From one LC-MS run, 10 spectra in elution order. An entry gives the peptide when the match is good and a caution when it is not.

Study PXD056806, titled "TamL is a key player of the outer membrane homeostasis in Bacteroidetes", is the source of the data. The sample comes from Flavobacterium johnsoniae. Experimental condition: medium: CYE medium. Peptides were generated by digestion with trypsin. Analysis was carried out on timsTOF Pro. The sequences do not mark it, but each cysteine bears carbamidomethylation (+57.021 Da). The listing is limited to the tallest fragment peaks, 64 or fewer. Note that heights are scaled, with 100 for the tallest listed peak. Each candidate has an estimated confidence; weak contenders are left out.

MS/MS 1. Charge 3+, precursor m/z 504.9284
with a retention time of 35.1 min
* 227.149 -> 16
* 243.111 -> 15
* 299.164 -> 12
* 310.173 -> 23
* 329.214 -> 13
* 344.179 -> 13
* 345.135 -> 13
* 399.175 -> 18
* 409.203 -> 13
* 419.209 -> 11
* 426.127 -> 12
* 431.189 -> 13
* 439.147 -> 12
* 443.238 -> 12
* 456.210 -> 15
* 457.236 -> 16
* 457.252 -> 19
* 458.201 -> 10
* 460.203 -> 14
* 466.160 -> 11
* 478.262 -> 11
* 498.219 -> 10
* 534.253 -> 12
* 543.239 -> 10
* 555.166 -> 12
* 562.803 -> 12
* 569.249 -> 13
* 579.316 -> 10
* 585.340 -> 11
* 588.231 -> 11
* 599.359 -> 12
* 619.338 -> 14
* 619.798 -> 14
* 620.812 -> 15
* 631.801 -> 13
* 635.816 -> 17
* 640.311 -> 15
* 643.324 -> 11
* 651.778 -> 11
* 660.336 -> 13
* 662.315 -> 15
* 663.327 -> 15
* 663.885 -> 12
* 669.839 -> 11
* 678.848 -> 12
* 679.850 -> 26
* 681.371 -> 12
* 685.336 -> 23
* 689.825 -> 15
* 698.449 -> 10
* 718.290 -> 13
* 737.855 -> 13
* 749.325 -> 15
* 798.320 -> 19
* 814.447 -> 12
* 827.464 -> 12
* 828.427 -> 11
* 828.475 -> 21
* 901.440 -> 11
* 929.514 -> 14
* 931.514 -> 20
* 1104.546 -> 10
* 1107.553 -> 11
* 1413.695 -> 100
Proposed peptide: VGANENTEIKFYK, 0.99
Modified residues: none | Order not fixed by the main ion series: N4-T7, E8-I9, Y12-K13
Peak identities: 1413.70 -> y12 | 310.17 -> y2 | 457.25 -> y3 | 798.32 -> b8-NH3 | 344.18 -> internal TEI | 678.85 -> y11²⁺ | 827.46 -> y6 | 585.34 -> y4 | 643.32 -> y10²⁺ | 669.84 -> y11-H2O²⁺

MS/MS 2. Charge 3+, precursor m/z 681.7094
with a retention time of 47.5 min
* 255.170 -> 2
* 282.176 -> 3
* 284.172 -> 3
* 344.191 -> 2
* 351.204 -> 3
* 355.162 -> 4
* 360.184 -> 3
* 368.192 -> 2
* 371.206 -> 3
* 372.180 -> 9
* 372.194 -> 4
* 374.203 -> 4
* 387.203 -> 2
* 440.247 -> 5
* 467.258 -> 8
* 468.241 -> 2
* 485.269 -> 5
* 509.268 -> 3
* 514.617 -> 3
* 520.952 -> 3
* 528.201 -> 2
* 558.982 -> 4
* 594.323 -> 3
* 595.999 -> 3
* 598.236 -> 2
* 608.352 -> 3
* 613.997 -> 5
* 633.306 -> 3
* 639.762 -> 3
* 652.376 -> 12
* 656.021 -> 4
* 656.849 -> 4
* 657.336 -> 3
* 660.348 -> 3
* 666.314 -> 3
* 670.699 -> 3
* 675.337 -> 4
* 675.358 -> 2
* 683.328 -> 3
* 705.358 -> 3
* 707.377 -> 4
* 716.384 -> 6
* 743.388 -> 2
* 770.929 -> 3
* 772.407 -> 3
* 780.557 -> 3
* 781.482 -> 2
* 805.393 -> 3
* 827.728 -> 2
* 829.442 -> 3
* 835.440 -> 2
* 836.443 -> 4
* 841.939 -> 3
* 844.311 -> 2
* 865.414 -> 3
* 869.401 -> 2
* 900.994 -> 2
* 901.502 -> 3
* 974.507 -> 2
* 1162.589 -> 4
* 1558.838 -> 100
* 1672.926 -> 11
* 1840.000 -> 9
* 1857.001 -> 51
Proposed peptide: SVGQLPIYYNQKPSAIHK, 0.90
Modified residues: none | Order not fixed by the main ion series: S1-V2, G3-L5, P6-K12, P13-I16, H17-K18
Peak identities: 1558.84 -> y13 | 1857.00 -> y16 | 652.38 -> y6 | 467.26 -> b5-H2O | 485.27 -> b5 | 355.16 -> b4-NH3 | 371.21 -> internal NQK | 284.17 -> y2 | 468.24 -> b5-NH3

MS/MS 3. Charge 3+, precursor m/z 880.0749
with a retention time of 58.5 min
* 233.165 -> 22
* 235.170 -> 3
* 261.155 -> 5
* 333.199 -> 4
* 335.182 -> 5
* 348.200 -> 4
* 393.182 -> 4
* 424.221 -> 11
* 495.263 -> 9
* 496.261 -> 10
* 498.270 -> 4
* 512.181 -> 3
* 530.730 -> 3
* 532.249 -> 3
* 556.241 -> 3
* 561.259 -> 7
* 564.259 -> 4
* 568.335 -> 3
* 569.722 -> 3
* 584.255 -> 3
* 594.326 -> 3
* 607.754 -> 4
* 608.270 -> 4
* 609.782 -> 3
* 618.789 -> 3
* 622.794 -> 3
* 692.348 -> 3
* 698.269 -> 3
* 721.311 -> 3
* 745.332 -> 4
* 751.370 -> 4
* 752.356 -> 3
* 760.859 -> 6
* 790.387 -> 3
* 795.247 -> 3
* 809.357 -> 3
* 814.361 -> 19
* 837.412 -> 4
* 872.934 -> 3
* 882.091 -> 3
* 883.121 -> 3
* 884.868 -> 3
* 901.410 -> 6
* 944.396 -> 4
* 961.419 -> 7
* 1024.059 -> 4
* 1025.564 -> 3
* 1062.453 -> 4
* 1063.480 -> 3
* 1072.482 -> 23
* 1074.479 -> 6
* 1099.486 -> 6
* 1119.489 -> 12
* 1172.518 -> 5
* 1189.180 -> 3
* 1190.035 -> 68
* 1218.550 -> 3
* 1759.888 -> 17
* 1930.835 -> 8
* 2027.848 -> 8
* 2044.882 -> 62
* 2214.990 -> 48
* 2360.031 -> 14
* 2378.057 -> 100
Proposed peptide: FIYAVNENGSHSTVSAFSYDSASGK, 0.90
Modified residues: none | Order not fixed by the main ion series: F1-I2, N8-T13, S15-A16, S18-Y19, D20-K25
Peak identities: 2378.06 -> y23 | 2044.88 -> y20 | 2214.99 -> y22 | 1072.48 -> y21²⁺ | 233.17 -> a2 | 814.36 -> y8 | 2360.03 -> y23-H2O | 1119.49 -> y11 | 424.22 -> b3 | 495.26 -> b4 | 2027.85 -> y20-NH3 | 1930.84 -> y19 | 961.42 -> y9 | 1099.49 -> y22-NH3²⁺ | 901.41 -> y18²⁺ | 261.16 -> b2 | 564.26 -> y6 | 837.41 -> b7 | 608.27 -> b11-NH3²⁺ | 944.40 -> y9-NH3 | 751.37 -> b14-H2O²⁺ | 1218.55 -> y12 | 594.33 -> b5 | 1063.48 -> y21-H2O²⁺ | 609.78 -> y12²⁺

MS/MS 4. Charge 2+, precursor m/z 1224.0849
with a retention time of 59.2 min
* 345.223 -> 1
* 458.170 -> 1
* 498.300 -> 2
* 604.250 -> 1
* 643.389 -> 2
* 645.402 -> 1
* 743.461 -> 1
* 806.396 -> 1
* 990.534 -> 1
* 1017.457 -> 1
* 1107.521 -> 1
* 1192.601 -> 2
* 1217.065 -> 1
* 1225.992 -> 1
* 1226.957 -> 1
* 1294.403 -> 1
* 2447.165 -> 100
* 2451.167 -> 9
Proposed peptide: QQM(ox)AQFGQVNPSDEEVQGIVAR, 0.60 / other, 0.40
Peak identities: 2447.17 -> p | 643.39 -> y6 | 498.30 -> y5-NH3 | 458.17 -> b4-NH3 | 345.22 -> y3 | 1017.46 -> b9-NH3

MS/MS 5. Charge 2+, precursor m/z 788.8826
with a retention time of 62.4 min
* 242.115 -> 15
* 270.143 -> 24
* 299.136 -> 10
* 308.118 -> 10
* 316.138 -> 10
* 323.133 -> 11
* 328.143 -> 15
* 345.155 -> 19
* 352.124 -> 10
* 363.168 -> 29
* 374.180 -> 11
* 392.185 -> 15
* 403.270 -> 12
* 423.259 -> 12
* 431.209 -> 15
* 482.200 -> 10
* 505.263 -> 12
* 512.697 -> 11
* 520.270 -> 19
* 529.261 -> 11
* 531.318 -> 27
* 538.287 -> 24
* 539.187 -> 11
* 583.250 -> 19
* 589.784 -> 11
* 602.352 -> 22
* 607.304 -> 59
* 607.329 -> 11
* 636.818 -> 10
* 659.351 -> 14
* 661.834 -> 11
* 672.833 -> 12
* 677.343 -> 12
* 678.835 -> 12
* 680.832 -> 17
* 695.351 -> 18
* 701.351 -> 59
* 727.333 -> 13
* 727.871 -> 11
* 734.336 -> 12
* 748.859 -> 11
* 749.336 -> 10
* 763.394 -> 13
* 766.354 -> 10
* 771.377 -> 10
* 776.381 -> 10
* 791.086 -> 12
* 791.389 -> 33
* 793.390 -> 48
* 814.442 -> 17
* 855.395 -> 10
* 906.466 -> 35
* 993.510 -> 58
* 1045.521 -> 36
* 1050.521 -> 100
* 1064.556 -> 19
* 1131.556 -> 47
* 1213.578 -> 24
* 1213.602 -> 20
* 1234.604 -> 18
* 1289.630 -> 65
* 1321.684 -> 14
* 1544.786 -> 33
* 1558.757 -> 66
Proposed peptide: STVGTSTEIYDYIK, 0.90
Modified residues: none | Order not fixed by the main ion series: S1-V3, G4-T5, S6-E8, Y12-K14
Peak identities: 1289.63 -> y11 | 701.35 -> y5 | 1131.56 -> y9 | 270.14 -> b3-H2O | 538.29 -> y4 | 520.27 -> y4-H2O | 814.44 -> y6 | 423.26 -> y3
Likely interfering peptide: NTFYGSLWSNGTTK, charge 2, m/z 788.38; its peaks: 363.17 -> b3 | 583.25 -> b5 | 607.30 -> y6 | 793.39 -> y7 | 906.47 -> y8 | 1050.52 -> y10

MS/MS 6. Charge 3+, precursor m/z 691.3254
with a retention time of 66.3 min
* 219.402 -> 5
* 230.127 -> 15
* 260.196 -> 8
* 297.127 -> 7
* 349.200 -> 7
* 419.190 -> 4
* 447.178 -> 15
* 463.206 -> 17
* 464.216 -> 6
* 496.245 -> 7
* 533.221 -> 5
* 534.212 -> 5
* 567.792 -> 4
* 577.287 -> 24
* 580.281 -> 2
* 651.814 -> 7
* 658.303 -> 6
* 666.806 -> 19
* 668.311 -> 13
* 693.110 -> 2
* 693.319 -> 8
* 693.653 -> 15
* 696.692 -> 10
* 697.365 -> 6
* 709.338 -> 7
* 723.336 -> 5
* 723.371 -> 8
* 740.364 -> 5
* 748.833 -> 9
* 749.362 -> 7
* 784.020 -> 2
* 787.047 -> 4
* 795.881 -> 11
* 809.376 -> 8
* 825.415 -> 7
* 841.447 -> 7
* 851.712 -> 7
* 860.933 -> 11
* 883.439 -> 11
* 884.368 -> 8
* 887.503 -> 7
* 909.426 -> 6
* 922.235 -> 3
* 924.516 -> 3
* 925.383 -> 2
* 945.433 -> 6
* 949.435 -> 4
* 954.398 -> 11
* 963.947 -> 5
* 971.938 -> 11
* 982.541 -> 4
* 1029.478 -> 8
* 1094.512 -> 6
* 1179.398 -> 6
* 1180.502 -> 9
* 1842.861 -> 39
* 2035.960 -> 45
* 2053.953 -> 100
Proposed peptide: QTSFLYHTGLDTMSDDLK, 0.90
Modified residues: none | Order not fixed by the main ion series: Q1-T2, S3-F4, H7-T8, G9-D11, T12-D16, L17-K18
Peak identities: 1842.86 -> y16 | 577.29 -> b5 | 666.81 -> y12²⁺ | 795.88 -> y14-H2O²⁺ | 260.20 -> y2 | 809.38 -> y7 | 464.22 -> b4 | 1094.51 -> y10 | 658.30 -> y12-NH3²⁺ | 723.34 -> b6-NH3 | 740.36 -> b6 | 963.95 -> y17-NH3²⁺

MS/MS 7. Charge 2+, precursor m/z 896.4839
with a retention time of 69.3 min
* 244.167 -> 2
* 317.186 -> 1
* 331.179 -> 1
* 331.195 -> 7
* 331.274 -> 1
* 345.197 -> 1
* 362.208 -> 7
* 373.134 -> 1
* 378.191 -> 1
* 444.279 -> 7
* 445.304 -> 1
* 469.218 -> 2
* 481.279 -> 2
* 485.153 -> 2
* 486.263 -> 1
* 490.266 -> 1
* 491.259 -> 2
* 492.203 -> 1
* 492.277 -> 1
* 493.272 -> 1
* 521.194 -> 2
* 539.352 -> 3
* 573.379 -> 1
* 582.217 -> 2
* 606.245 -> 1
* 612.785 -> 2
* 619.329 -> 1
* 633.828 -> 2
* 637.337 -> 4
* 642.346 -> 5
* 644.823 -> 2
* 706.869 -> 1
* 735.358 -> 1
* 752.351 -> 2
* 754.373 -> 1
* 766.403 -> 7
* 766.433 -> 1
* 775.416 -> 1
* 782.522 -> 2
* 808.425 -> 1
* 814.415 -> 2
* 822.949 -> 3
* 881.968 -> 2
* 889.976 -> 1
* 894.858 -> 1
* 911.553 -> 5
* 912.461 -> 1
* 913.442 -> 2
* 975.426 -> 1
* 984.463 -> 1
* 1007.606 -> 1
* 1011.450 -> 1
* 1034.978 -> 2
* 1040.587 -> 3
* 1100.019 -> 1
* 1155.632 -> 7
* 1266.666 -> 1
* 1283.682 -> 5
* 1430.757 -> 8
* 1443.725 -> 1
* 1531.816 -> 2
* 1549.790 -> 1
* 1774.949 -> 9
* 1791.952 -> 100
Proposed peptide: FLTFQDEEPIKLSPK, 0.99
Modified residues: none | Order not fixed by the main ion series: P9-K11, P14-K15
Peak identities: 1791.95 -> p | 1430.76 -> y12 | 331.20 -> y3 | 766.40 -> y13²⁺ | 444.28 -> y4 | 1155.63 -> y10 | 362.21 -> b3 | 911.55 -> y8 | 1283.68 -> y11 | 642.35 -> y11²⁺ | 637.34 -> b5 | 1040.59 -> y9 | 822.95 -> y14²⁺ | 539.35 -> internal PIKLS | 752.35 -> b6 | 782.52 -> y7 | 814.42 -> b14-H2O²⁺ | 491.26 -> b4-H2O | 244.17 -> y2 | 1531.82 -> y13 | 633.83 -> y11-NH3²⁺ | 706.87 -> y12-H2O²⁺ | 1443.73 -> b12-H2O | 619.33 -> b5-H2O | 1266.67 -> y11-NH3 | 373.13 -> internal QDE | 490.27 -> internal LTFQ

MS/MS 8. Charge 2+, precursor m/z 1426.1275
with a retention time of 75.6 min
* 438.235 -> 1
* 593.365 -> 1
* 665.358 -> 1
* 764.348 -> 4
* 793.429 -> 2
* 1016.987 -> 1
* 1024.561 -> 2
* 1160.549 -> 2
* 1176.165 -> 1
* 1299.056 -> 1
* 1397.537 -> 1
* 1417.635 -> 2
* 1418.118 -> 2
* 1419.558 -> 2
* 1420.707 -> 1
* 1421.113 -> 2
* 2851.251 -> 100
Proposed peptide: GNSFMAGVSSSTEYDYQSFGANIGFSK, 0.60 / other, 0.40
Peak identities: 2851.25 -> p | 764.35 -> b8 | 793.43 -> y8 | 1417.64 -> p-NH3²⁺ | 665.36 -> y6 | 438.24 -> y4

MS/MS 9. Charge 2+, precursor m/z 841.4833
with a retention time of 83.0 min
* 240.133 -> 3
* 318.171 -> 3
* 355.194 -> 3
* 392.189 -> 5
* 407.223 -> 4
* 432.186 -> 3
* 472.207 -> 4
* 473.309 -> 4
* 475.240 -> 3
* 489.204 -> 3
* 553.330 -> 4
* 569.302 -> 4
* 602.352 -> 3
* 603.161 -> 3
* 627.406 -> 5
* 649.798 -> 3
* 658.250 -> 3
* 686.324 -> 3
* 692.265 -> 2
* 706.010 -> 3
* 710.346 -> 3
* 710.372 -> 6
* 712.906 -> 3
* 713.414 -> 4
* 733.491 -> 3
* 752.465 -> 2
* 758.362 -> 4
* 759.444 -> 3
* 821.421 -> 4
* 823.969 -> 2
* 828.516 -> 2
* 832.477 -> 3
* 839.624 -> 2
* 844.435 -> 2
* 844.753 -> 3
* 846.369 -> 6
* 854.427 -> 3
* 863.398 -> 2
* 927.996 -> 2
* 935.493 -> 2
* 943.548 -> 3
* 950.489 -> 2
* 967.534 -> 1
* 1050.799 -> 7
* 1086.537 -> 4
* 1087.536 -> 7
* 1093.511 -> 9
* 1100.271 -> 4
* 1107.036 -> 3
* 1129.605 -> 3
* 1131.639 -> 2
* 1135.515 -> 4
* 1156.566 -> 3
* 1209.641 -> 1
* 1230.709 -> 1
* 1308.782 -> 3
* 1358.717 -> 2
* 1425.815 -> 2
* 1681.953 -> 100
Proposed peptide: KEPVVWDILENVIK, 0.90
Modified residues: none | Order not fixed by the main ion series: K1-E2, N11-K14
Peak identities: 553.33 -> b5 | 713.41 -> y12²⁺ M+1 | 473.31 -> y4 | 1129.61 -> y9 | 355.19 -> b3 | 854.43 -> b7 | 712.91 -> y12²⁺ | 602.35 -> y5 | 240.13 -> b2-H2O | 832.48 -> p-H2O²⁺ | 943.55 -> y8 | 828.52 -> y7 | 950.49 -> b8-NH3 | 1209.64 -> b10 | 967.53 -> b8

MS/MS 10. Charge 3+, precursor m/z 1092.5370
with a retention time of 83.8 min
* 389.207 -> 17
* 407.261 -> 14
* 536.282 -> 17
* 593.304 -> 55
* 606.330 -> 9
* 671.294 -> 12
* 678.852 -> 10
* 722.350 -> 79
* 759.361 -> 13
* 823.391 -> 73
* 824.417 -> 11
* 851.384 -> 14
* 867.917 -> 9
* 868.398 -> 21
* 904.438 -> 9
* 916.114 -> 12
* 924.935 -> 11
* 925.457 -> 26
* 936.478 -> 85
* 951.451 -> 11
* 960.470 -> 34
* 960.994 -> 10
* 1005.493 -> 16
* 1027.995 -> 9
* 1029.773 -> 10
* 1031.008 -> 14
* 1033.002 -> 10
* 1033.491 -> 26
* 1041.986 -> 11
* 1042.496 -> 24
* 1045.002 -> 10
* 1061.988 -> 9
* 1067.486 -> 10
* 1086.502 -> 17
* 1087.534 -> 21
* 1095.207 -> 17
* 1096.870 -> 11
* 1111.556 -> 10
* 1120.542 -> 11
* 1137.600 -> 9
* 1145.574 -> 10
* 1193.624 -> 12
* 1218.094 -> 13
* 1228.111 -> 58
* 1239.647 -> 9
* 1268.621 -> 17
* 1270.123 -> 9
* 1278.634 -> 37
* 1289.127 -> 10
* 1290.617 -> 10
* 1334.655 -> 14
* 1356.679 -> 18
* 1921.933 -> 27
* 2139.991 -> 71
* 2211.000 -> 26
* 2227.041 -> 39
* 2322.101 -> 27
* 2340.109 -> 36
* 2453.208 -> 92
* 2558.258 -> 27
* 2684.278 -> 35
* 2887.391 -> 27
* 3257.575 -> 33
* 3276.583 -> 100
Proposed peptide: KVGYDNNTLDWGTAEALAYGSLLTEGFDVR, 0.90
Modified residues: none | Order not fixed by the main ion series: K1-L9, W11-A16, D28-R30
Peak identities: 2453.21 -> b23 | 936.48 -> y8 | 722.35 -> y6 | 823.39 -> y7 | 2139.99 -> b20 | 593.30 -> y5 | 2227.04 -> b21 | 2340.11 -> b22 | 960.47 -> b18²⁺ | 2887.39 -> b27 | 2322.10 -> b22-H2O | 1033.49 -> b19-NH3²⁺ | 1042.50 -> b19²⁺ M+1 | 868.40 -> b16²⁺ | 1356.68 -> y12 | 536.28 -> y4 | 1268.62 -> b24-H2O²⁺ | 389.21 -> y3 | 1005.49 -> b9 | 1218.09 -> b23-H2O²⁺ | 759.36 -> b14-H2O²⁺ | 1193.62 -> y11 | 924.94 -> b17²⁺ | 1041.99 -> b19²⁺ | 1120.54 -> b10 | 951.45 -> b18-H2O²⁺ | 678.85 -> y12²⁺ | 1033.00 -> b19-H2O²⁺ | 1061.99 -> b20-NH3²⁺